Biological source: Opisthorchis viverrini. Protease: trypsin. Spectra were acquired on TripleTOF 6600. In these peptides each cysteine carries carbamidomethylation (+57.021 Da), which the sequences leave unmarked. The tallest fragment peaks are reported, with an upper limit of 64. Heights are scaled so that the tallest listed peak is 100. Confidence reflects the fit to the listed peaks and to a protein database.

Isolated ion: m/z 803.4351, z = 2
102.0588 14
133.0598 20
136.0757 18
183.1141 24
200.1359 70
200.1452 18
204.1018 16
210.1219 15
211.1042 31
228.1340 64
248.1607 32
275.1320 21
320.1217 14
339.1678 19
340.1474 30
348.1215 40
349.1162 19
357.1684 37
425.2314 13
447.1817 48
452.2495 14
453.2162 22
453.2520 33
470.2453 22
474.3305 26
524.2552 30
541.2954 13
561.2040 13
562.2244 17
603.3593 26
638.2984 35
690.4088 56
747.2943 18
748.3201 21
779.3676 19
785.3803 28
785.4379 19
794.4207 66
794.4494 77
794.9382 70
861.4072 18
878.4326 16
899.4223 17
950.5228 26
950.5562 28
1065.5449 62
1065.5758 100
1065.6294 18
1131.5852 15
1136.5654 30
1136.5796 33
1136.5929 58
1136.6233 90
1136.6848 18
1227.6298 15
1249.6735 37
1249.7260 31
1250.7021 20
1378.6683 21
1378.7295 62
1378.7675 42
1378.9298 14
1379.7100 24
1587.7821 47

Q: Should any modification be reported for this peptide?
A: The answer is no.

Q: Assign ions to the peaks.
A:
* 200.1359 = a2
* 210.1219 = b2-H2O
* 211.1042 = b2-NH3
* 228.1340 = b2
* 248.1607 = y2
* 339.1678 = b3-H2O
* 340.1474 = b3-NH3
* 357.1684 = b3
* 452.2495 = b4-H2O
* 470.2453 = b4
* 474.3305 = y4
* 524.2552 = b5-NH3
* 541.2954 = b5
* 603.3593 = y5
* 638.2984 = b6-H2O
* 690.4088 = y6
* 785.3803 = b7-H2O
* 794.4494 = precursor-H2O++
* 794.9382 = precursor-NH3++
* 899.4223 = b8-NH3
* 950.5562 = y8
* 1065.5758 = y9
* 1136.6233 = y10
* 1227.6298 = b11-H2O
* 1249.7260 = y11
* 1378.7295 = y12
* 1379.7100 = y12 isotope

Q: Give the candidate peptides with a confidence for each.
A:
* QVELADFLSELITK (high)

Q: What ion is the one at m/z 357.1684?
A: For m/z 357.1684, the assignment is b3: the first 3 residues (QVE), charge 1+.